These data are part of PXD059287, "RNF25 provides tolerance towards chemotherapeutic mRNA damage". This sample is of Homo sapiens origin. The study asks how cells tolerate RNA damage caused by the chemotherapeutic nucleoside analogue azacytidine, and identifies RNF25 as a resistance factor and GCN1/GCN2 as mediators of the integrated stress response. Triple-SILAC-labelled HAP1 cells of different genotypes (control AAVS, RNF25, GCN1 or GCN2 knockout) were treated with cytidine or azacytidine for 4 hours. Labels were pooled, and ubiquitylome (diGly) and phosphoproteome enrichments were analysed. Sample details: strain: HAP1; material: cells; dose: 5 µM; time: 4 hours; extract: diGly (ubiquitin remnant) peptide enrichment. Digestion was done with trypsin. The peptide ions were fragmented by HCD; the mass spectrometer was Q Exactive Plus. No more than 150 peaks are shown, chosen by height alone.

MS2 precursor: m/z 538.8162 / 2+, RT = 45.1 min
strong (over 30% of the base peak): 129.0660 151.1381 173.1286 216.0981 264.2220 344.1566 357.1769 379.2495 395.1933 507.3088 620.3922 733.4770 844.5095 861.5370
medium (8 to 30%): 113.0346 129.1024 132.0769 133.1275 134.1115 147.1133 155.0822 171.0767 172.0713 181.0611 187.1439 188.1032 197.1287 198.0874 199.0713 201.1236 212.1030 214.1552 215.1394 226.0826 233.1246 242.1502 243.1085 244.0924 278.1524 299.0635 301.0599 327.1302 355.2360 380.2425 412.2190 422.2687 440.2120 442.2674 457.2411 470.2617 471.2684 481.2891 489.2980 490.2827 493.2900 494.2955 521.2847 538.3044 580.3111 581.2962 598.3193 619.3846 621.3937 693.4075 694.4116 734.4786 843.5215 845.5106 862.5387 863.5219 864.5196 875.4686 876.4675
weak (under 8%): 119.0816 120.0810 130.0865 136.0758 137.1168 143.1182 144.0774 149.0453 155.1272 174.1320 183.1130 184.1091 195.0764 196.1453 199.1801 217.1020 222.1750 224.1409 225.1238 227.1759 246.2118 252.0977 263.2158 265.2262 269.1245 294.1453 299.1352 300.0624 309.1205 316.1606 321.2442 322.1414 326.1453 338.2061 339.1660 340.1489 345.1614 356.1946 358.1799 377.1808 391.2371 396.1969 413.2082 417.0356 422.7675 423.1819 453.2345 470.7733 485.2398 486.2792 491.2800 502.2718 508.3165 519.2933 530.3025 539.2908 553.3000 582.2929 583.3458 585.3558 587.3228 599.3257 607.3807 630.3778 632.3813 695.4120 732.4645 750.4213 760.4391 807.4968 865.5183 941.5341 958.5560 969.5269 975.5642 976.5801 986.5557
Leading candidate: TNQLLQDIK(+4), 99%
Modified residues: a SILAC label on K9
Chemical formula: C46H77[2H]4N13O16
Precursor error: +0.3 ppm
Share of listed intensity explained: 55%
Backbone bonds with an ion: 7 of 8
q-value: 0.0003
From protein: Nesprin-2 (SYNE2, Q8WXH0)
Protein positions: 3970-3978
Neutral mass: 1075.618 Da
Residues the ladder does not order: T1-N2
Peak identities: 151.14 y1, 264.22 y2, 379.25 y3, 507.31 y4, 620.39 y5, 733.48 y6, 861.54 y7, 216.10 b2, 344.16 b3, 457.24 b4, 133.13 y1-H2O, 134.11 y1-NH3, 246.21 y2-H2O, 489.30 y4-H2O, 490.28 y4-NH3, 843.52 y7-H2O, 844.51 y7-NH3, 422.27 y7-H2O^2, 958.56 y8-NH3, 198.09 b2-H2O, 199.07 b2-NH3, 326.15 b3-H2O, 327.13 b3-NH3, 440.21 b4-NH3, 553.30 b5-NH3, 188.10 a2, 316.16 a3, 530.30 parent-NH3^2, 199.18 LL-CO internal, 214.16 QL-CO internal, 227.18 LL internal, 242.15 QL internal, 243.11 NQ internal, 244.09 QD internal, 355.24 QLL internal, 356.19 NQL internal, 357.18 LQD internal, 470.26 LLQD internal, 217.10 b2 isotope, 265.23 y2 isotope, 345.16 b3 isotope, 358.18 LQD internal isotope, 422.77 y7-H2O^2 isotope, 471.27 LLQD internal isotope, 508.32 y4 isotope, 621.39 y5 isotope, 734.48 y6 isotope, 845.51 y7-NH3 isotope, 862.54 y7 isotope